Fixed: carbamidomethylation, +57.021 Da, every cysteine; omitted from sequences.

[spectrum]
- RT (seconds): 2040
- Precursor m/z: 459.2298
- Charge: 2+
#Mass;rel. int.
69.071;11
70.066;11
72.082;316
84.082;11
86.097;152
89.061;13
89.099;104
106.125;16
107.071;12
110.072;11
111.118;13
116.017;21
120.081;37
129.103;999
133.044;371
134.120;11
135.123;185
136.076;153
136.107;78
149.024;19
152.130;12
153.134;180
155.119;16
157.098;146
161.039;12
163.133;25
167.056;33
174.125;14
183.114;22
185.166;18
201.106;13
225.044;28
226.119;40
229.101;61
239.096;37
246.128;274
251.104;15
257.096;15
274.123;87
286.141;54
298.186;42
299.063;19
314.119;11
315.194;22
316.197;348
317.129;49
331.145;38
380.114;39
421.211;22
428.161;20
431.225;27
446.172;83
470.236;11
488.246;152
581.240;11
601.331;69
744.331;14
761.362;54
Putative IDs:
1. GVCLGDYK(+6): 0.99
Modifications: a heavy SILAC label on K8
Precursor mass error: +3.3 ppm
Backbone bonds with an ion: 6 of 7
Organism: Mus musculus
Measured neutral mass: 916.445 Da
Order taken from the database: G1-V2
Identified fragments:
129.103,a2
133.044,imm C(cam)
316.197,y2
72.082,imm V
246.128,int(CL-CO)
135.123,y1-H2O
153.134,y1
136.076,imm Y
488.246,y4
86.097,imm L/I
157.098,b2
274.123,int(CL)
446.172,int(CLGD)
136.107,y1-NH3
601.331,y5
761.362,y6
286.141,int(LGD)
317.129,b3
298.186,y2-H2O
331.145,int(CLG)
431.225,y3
744.331,y6-NH3
470.236,y4-H2O

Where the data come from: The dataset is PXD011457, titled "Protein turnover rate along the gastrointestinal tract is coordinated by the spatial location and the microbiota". The sample was sourced from Mus musculus. Proteins were proteolysed with trypsin. Fragmentation: HCD.